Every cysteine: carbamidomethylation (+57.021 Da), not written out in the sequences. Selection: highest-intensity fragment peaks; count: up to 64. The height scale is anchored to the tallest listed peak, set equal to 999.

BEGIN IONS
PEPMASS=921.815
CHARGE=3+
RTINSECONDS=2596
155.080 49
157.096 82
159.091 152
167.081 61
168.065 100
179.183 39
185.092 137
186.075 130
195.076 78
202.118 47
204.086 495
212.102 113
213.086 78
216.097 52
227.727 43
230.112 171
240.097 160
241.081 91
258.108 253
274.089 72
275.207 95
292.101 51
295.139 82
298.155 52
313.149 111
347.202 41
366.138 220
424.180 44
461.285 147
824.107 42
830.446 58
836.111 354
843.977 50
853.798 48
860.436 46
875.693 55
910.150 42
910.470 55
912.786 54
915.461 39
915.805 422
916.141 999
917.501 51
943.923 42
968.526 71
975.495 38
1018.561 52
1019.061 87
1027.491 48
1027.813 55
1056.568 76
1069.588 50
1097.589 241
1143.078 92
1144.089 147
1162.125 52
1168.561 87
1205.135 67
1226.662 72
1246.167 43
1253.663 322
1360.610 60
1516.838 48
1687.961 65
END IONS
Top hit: QEPSQGTTTFAVTSILRVAAEDWKK
ID confidence: 90%
Mods: none | Share of listed intensity explained: 60% | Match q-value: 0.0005
What each peak is: 157.096 = int PS-CO; 159.091 = imm W; 167.081 = int PS-H2O; 185.092 = int PS; 216.097 = int SQ; 230.112 = a2; 240.097 = b2-H2O; 241.081 = b2-NH3; 258.108 = b2; 275.207 = y2; 295.139 = int PSQ-H2O; 313.149 = int PSQ; 424.180 = b4-H2O; 461.285 = y3; 836.111 = y23 3+; 843.977 = y15 2+; 915.805 = precursor-H2O 3+; 916.141 = precursor-NH3 3+; 917.501 = y16 2+; 1018.561 = y18 2+; 1019.061 = y18 2+ 13C; 1097.589 = y20 2+; 1143.078 = b22-H2O 2+; 1205.135 = y22 2+; 1253.663 = y23 2+; 1516.838 = y13

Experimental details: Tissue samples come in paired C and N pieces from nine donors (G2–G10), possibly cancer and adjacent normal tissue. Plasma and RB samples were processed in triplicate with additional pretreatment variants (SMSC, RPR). Peptides were generated by digestion with trypsin. Fragmentation technique: HCD.